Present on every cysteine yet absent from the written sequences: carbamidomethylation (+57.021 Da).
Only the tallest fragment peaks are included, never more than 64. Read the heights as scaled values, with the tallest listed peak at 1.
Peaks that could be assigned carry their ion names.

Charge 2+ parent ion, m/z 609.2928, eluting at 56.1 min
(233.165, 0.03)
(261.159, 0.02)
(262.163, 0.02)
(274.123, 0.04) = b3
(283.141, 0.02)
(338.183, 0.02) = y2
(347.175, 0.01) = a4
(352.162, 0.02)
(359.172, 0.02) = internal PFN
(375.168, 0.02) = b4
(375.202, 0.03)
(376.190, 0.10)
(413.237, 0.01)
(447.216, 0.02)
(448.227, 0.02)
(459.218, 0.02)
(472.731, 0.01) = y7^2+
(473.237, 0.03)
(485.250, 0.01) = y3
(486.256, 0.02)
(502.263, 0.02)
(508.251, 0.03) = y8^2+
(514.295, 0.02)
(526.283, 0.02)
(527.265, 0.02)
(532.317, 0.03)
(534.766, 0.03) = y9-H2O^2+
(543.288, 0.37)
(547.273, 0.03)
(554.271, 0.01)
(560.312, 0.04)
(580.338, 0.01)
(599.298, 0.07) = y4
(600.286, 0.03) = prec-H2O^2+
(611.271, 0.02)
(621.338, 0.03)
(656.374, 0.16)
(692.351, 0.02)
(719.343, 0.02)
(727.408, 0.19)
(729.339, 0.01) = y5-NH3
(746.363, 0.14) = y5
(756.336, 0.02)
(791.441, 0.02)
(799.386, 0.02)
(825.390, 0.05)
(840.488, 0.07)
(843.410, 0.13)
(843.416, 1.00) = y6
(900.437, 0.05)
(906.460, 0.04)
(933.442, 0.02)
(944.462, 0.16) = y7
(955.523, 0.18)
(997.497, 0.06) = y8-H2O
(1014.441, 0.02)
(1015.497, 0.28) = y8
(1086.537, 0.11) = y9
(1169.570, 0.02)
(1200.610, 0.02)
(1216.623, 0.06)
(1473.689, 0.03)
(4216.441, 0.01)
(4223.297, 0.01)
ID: MAATPFNFYR - 0.99
Modified residues: none; Monoisotopic mass: 1216.5699 Da; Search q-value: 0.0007; Precursor neutral mass: 1216.571 Da

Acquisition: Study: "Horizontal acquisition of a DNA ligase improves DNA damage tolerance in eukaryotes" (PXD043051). The origin of the sample is Adineta vaga. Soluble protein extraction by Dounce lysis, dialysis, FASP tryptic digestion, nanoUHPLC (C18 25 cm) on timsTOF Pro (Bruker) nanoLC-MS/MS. Experimental condition: material: whole animal soluble protein extract. Proteins were digested with trypsin. Instrument = timsTOF Pro.